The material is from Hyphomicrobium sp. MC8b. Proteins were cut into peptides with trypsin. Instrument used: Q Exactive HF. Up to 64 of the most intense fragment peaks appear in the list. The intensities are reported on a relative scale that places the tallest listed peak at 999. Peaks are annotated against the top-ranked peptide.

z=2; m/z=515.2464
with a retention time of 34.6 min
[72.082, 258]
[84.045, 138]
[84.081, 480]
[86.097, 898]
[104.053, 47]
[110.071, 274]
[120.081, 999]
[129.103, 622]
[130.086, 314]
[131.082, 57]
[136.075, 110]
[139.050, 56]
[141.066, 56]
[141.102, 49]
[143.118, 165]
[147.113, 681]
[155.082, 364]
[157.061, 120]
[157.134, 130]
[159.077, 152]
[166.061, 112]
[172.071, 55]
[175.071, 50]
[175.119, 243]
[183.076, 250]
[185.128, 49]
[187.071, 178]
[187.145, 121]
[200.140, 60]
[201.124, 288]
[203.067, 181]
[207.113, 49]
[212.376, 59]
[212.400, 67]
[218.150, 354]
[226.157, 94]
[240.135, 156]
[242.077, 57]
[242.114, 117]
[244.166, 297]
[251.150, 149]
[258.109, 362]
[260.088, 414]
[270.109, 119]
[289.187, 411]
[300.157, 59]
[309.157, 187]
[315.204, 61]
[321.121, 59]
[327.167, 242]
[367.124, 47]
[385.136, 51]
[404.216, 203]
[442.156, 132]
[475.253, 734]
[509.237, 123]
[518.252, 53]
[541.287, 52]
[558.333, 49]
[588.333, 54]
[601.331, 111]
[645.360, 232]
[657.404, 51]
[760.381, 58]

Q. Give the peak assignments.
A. 147.113 = y1+ +K, 218.150 = y2+ +A, 289.187 = y3+ +A, 404.216 = y4+ +D, 475.253 = y5+ +A, 588.333 = y6+ +I, 645.360 = y7+ +G, 760.381 = y8+ +D, 183.076 = b2+ +(pyro)-QA, 270.109 = b3+ +S, 385.136 = b4+ +D, 442.156 = b5+ +G, 129.103 = y1-H2O+, 130.086 = y1-NH3+, 200.140 = y2-H2O+, 201.124 = y2-NH3+, 367.124 = b4-H2O+, 84.045 = a1+, 155.082 = a2+, 242.114 = a3+, 131.082 = internal AS-CO, 141.066 = internal AS-H2O, 157.134 = internal IA-CO, 159.077 = internal AS, 175.071 = internal SD-CO, 185.128 = internal IA, 187.071 = internal AD, 203.067 = internal SD, 242.077 = internal SDG-H2O, 258.109 = internal ADA, 260.088 = internal SDG, 300.157 = internal IAD, 84.081 = imm. K-NH3, 86.097 = imm. L/I

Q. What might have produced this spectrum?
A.
1) (pyro)-QASDGIADAAK (prob. 99%)

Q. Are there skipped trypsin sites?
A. There are none.

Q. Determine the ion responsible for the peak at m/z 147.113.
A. The ion observed at m/z 147.113 is y1+. It represents the last residue (K), charge 1+.

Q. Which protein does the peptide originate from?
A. Small ribosomal subunit protein uS2 (rpsB, A0A1I7NFZ0, Hyphomicrobium facile), residues 77 to 87.

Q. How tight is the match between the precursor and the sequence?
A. The expected m/z is 515.2460, making the error +0.8 ppm.